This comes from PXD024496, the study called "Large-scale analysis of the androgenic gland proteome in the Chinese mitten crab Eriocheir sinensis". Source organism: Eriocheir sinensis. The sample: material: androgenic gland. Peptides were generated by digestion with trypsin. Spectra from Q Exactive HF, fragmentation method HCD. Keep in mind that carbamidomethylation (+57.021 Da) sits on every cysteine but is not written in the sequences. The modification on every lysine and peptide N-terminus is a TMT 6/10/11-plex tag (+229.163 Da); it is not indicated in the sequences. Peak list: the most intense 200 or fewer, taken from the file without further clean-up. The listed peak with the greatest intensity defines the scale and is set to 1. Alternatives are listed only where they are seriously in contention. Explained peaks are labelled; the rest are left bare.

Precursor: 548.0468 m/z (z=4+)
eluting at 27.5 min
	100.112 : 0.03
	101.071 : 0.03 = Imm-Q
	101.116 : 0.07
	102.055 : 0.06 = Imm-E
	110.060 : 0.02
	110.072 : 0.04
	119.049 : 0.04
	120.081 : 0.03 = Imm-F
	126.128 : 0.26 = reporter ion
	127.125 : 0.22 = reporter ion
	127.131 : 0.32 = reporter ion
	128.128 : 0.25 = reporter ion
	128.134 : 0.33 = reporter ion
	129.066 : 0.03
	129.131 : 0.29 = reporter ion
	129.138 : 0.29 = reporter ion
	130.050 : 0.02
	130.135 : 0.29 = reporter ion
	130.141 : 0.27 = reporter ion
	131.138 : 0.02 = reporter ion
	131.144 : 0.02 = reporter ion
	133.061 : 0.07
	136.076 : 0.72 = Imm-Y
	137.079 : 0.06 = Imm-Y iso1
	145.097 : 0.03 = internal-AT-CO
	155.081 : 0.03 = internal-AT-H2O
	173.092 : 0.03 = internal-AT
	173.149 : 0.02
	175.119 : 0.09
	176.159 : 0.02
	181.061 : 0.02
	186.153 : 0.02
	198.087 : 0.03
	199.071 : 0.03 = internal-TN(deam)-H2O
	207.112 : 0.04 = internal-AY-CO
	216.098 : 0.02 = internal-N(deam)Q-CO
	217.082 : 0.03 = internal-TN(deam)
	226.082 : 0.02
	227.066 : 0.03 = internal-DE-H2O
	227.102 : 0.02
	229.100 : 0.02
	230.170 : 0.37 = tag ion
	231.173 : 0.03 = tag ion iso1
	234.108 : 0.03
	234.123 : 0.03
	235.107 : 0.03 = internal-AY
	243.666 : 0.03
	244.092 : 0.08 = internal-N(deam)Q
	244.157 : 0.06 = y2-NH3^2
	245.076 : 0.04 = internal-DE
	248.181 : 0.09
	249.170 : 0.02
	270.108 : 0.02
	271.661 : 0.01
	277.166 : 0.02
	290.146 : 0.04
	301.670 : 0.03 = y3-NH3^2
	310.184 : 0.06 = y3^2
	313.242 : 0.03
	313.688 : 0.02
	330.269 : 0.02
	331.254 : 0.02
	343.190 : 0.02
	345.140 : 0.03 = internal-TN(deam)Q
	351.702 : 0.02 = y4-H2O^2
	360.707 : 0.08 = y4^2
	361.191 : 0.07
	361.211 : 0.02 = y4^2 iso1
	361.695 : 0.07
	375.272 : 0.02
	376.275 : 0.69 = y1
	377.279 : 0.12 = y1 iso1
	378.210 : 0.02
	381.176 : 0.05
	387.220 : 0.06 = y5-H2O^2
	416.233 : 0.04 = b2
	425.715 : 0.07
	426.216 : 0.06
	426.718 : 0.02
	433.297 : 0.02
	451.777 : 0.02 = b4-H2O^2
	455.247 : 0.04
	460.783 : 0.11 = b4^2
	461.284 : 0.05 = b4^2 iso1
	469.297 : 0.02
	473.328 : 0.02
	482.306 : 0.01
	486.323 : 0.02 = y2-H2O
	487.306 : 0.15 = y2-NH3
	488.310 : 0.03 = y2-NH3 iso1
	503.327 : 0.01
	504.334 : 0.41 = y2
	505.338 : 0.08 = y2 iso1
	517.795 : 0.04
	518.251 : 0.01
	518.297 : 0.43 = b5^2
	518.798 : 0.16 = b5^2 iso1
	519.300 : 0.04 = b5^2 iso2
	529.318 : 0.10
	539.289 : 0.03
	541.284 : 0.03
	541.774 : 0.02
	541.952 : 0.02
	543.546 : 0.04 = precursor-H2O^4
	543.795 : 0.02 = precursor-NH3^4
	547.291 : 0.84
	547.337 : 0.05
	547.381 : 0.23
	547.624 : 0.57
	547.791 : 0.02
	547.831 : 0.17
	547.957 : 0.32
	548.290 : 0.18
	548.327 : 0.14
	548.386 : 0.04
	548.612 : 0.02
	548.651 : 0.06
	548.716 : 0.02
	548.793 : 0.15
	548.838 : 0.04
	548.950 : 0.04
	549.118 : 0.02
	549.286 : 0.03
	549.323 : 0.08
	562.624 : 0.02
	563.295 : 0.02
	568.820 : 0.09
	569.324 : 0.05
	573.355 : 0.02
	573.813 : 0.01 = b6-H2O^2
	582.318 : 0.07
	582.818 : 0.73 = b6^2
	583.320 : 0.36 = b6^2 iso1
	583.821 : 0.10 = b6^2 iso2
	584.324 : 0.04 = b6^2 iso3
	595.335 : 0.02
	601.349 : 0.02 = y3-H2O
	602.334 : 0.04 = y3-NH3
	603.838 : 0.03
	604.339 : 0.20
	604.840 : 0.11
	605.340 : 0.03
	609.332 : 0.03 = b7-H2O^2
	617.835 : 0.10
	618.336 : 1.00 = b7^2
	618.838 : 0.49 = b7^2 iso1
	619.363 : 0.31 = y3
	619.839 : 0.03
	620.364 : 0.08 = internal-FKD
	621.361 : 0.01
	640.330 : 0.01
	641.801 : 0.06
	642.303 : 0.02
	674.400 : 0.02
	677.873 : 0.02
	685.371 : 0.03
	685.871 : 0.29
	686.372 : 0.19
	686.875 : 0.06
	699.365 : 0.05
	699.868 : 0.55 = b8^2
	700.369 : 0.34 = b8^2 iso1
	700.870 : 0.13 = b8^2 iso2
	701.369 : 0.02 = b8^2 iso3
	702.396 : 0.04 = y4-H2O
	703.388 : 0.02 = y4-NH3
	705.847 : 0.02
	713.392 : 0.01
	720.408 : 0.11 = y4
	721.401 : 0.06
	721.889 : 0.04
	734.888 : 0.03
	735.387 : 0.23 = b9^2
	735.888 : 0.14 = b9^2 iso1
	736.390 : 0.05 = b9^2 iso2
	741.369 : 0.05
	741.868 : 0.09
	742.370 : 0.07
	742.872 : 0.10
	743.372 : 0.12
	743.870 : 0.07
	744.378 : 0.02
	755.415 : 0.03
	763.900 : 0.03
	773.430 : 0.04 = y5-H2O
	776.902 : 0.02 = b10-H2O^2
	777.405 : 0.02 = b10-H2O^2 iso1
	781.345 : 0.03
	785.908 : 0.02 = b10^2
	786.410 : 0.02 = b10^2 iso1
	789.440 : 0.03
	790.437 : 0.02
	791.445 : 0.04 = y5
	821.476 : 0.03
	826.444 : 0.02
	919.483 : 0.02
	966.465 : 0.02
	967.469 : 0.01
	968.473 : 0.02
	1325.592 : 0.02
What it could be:
1. GEFKDEAYATN(deam)QK (0.99)
Modifications: deamidation on N11 | Molecular formula: C89[13C]12H156N19[15N]3O31 | Error: -1.8 ppm | Matched intensity: 62% | Bond coverage: 10 of 12 | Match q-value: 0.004 | Precursor neutral mass: 2188.158 Da | Stretches of unproven order: G1-E2, F3-K4